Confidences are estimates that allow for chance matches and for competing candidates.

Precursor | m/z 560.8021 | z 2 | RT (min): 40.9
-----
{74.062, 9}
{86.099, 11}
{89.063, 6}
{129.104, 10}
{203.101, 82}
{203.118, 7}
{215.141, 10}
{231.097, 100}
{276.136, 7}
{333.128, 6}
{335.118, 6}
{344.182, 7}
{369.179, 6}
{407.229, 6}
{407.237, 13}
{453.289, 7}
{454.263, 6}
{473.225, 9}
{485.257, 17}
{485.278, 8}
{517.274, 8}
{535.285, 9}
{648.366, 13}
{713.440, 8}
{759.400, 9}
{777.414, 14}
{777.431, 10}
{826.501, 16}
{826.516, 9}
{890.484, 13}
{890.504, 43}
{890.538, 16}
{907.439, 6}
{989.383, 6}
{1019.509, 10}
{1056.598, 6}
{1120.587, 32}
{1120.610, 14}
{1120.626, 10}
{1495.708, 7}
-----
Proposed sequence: TELELQM(+15.99)KL (99%)
Modified residues: oxidation on M7 | Elemental formula: C48H85N11O17S | Matched intensity: 63% | Source protein: WD repeat-containing protein 75 (WDR75, Q8IWA0) | Protein positions: 413-421 | Precursor neutral mass: 1119.590 Da | Order not fixed by the main ion series: T1-E2, M7-L9
Marked peaks: y3 407.229, y4 535.285, y5 648.366, y6 777.414, y7 890.504, b2 231.097, b3 344.182, b4 473.225, y6-H2O 759.400, y7-CH4SO 826.501, a2 203.101, precursor 1120.587, internal-M(+15.99)K 276.136, internal-ELEL 485.257, Imm-L/I 86.099

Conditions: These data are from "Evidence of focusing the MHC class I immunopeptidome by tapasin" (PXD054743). Biological source: Homo sapiens. Sample conditions: strain: LCL 721.220; material: B-lymphoblast cell line; genotype: HLA-B*44:05 with tapasin; extract: MHC class I immunoaffinity purified peptides, acid eluted; fraction: 4. Was there a digestion step? No, the peptides were measured without protease treatment. What were the spectra measured on? TripleTOF 5600.